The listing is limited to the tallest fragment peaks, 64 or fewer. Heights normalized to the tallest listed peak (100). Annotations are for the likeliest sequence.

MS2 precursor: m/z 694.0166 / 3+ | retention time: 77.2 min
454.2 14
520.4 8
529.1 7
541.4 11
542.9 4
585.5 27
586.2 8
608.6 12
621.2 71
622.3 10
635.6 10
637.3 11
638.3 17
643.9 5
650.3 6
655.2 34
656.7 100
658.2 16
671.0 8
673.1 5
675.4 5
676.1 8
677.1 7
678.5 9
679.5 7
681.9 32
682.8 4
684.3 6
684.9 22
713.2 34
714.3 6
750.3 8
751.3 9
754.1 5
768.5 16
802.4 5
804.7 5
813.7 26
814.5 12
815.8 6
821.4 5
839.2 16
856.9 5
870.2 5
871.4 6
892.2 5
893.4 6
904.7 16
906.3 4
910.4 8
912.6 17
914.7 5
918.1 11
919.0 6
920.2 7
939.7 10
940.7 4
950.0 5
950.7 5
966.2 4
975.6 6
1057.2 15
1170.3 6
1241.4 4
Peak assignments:
- 454.2: y3 +C(cam)LR(+6)
- 541.4: y4 +S
- 655.2: y5 +N
- 768.5: y6 +L
- 839.2: y7 +A
- 910.4: y8 +A
- 1057.2: b10
- 529.1: b10^2+
- 1170.3: b11 +I
- 585.5: b11^2+
- 1241.4: b12 +A
- 621.2: b12^2+
- 656.7: b13^2+ +A
- 713.2: b14^2+ +L
- 813.7: b16^2+ +NS
- 637.3: y5-H2O
- 638.3: y5-NH3
- 750.3: y6-H2O
- 751.3: y6-NH3
- 821.4: y7-H2O
Assignment: APGQLEC(cam)ETAIAALNSC(cam)LR(+6)
P(correct): 0.90
Runners-up: nothing close
Mods: carbamidomethylation on C7, carbamidomethylation on C17 and a heavy SILAC label on R19
Chemical formula: C79[13C]6H144N26O30S2
Theoretical neutral mass: 2079.0184 Da
Mass error: +4.6 ppm
Bond coverage: 7 of 18
Protein match: Talin-1 (Tln1, P26039)
Protein positions: 1655-1673
Precursor neutral mass: 2079.028 Da
Residues the ladder does not order: A1-A10, C17-R19

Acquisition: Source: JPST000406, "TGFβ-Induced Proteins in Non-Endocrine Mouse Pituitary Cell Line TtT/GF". The specimen is from Mus musculus. The sample: strain: TtT/GF; material: cultured cells; silac mix: vehicle (light) and SB431542 TGFβ receptor I inhibitor (heavy); fraction: fraction 4. The digesting enzyme was trypsin. Instrument for these spectra: LTQ Orbitrap. The fragment scans are low resolution (about ±0.5 m/z).